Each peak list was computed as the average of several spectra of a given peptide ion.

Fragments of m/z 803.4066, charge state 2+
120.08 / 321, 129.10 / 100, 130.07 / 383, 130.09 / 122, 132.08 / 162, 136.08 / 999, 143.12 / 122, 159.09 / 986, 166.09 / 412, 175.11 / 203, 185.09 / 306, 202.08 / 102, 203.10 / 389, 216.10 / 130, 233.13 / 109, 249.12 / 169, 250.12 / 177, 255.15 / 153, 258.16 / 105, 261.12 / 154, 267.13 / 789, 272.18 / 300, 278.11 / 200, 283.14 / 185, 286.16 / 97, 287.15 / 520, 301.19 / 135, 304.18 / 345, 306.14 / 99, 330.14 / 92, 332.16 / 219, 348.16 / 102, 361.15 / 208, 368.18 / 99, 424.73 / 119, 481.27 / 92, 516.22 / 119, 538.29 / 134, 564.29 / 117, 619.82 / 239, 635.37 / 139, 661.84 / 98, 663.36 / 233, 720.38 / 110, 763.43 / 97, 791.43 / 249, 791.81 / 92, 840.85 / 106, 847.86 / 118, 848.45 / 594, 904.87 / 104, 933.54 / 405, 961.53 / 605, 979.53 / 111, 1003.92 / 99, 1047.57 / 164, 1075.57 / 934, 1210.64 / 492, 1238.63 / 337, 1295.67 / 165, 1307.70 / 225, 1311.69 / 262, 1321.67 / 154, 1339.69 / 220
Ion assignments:
- Imm-F, 120.08
- Imm-Y, 136.08
- y1, 166.09
- int TT-CO, 175.11
- int TT-H2O, 185.09
- int TT, 203.10
- int PY-CO, 233.13
- y2-H2O, 249.12
- int NY-CO, 250.12
- int PY, 261.12
- y2, 267.13
- int NY, 278.11
- b2-NH3, 287.15
- b2, 304.18
- y3, 368.18
- b8²⁺, 424.73
- b9²⁺, 481.27
- b10²⁺, 538.29
- b4, 564.29
- b11²⁺, 619.82
- a5, 635.37
- b12-NH3²⁺, 661.84
- b5, 663.36
- b6, 720.38
- a7, 763.43
- b7, 791.43
- b8, 848.45
- a9, 933.54
- b9, 961.53
- a10, 1047.57
- b10, 1075.57
- a11, 1210.64
- b11, 1238.63
- a12, 1311.69
- b12-H2O, 1321.67
- b12, 1339.69
Putative peptide: FRPYVGAGINYTTF (99%)
Elemental formula: C77H108N18O20
Bonds covered: 11 of 13
Source protein: Outer membrane protein W (ompW, P0A915)
Location: 117-130
Species: Escherichia coli
Stretches of unproven order: F1-R2, P3-Y4

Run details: The sample was taken from Escherichia coli. The fragments were produced by HCD.